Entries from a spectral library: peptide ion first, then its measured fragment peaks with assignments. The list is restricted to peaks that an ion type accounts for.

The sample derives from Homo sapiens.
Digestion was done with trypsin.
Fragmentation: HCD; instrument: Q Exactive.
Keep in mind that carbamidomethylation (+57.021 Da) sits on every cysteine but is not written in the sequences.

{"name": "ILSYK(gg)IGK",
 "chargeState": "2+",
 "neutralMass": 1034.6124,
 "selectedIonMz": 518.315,
 "msms": [[129.103, 0.17, "y1-H2O"], [130.087, 0.07, "y1-NH3"], [136.076, 0.14, "Y immonium"], [147.113, 0.11, "y1"], [173.129, 0.04, "int(LS-CO)"], [186.124, 0.07, "y2-H2O"], [199.181, 1.00, "a2"], [201.124, 0.09, "int(LS)"], [204.135, 0.11, "y2"], [227.176, 0.28, "b2"], [317.219, 0.17, "y3"], [328.235, 0.05, "int(K(gg)I-CO)"], [356.230, 0.16, "int(K(gg)I)"], [413.253, 0.04, "int(K(gg)IG)"], [493.242, 0.29, "int(SYK(gg))"], [559.358, 0.13, "y4"], [606.327, 0.15, "int(LSYK(gg))"], [719.413, 0.04, "b5"], [722.422, 0.09, "y5"], [809.454, 0.51, "y6"], [922.539, 0.12, "y7"]]}
Confidence in the match: near certain, 99%